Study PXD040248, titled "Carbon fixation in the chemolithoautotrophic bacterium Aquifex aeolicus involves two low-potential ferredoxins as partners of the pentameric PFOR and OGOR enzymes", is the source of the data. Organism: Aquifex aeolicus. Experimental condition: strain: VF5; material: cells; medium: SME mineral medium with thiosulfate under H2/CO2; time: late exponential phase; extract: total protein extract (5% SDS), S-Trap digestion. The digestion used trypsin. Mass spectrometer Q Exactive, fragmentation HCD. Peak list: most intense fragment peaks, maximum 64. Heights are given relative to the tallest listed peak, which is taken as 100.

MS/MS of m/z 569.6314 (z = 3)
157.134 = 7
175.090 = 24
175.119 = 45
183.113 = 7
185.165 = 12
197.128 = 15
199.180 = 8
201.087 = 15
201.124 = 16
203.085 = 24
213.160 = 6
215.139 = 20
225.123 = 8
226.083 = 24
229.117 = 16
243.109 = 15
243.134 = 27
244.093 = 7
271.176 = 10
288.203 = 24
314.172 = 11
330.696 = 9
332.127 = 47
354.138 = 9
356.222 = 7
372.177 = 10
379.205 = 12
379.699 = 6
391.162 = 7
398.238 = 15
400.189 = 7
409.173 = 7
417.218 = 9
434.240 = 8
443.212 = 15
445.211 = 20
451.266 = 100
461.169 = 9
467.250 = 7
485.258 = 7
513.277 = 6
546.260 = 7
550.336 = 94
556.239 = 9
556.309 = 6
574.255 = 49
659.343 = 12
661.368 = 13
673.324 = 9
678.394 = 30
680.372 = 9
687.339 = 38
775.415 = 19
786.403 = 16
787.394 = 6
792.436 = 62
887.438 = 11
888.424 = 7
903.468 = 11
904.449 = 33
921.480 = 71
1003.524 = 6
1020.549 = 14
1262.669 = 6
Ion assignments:
y1+ +R: 175.119
y2+ +L: 288.203
y3+ +Y: 451.266
y4+ +V: 550.336
y5+ +Q: 678.394
y6+ +N: 792.436
y7+ +E: 921.480
y8+ +V: 1020.549
y10+ +EL: 1262.669
b2+ +MA: 203.085
b3+ +E: 332.127
b4+ +I: 445.211
b5+ +E: 574.255
b6+ +L: 687.339
b7+ +V: 786.403
y2-NH3+: 271.176
y3-NH3+: 434.240
y5-NH3+: 661.368
y6-NH3+: 775.415
y7-H2O+: 903.468
y7-NH3+: 904.449
y8-NH3+: 1003.524
b5-H2O+: 556.239
a2+: 175.090
a4+: 417.218
a5+: 546.260
a6+: 659.343
int(LV-CO): 185.165
int(AE): 201.087
int(VE-CO): 201.124
int(LV): 213.160
int(EI-CO): 215.139
int(EI-H2O): 225.123
int(EN-H2O): 226.083
int(VE): 229.117
int(NQ): 243.109
int(EI): 243.134
int(EN): 244.093
int(AEI): 314.172
int(EIE): 372.177
int(AEIE): 443.212
int(EIEL): 485.258
Likeliest peptide: MAEIELVENQVYLR - almost certain, 99%
Molecular formula: C75H123N19O24S
Calculated mass: 1705.8709 Da
Intensity explained: 84%
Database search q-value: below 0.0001
Order not shown by the fragments: M1-A2